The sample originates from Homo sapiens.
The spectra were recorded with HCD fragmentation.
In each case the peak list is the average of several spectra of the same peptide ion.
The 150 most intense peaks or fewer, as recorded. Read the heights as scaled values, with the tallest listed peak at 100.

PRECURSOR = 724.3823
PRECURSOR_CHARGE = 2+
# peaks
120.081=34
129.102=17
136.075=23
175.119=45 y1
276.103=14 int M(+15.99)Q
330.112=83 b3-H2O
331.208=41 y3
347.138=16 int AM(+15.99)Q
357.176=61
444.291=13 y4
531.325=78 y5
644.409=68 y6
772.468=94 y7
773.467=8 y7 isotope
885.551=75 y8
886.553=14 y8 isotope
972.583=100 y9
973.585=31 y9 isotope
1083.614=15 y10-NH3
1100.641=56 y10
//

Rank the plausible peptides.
{"EAM(+15.99)QSLQLSIGVR": 0.99}

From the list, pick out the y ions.
y1, y3, y4, y5, y6, y7, y8, y9 and y10.

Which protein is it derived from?
Desmoglein-1 (DSG1, Q02413), residues 340 to 352.